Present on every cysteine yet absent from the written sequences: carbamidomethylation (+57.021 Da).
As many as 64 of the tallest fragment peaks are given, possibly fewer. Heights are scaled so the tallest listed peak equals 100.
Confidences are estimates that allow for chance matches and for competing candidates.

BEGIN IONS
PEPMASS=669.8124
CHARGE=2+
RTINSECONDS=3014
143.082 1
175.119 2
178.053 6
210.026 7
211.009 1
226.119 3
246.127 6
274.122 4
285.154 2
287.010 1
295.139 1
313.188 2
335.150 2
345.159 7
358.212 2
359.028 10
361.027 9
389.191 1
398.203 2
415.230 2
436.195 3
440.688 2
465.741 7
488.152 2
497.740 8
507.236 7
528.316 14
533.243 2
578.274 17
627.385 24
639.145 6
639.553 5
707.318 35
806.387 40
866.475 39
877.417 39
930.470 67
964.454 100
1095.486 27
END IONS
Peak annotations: y1 175.119, y2 335.150, y3 436.195, y4 507.236, y5 578.274, y6 707.318, y7 806.387, y8 877.417, y9 964.454, y10 1095.486, b2 143.082, b6 533.243, y6-H2O 2+ 345.159, b3-H2O 226.119
Shortlist: {"AATMSAVEAATCR": "very high, 99%"}
Mods: only the fixed ones; Chemical formula: C52H91N17O20S2; Share of listed intensity explained: 55%; Bonds covered: 11 of 12; Protein match: Pyrroline-5-carboxylate reductase 3 (PYCR3, Q53H96); Measured neutral mass: 1337.610 Da

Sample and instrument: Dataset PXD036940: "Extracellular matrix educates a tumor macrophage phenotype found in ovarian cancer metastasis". The origin of the sample is Homo sapiens. Protein cleavage by trypsin. Measured on Q Exactive.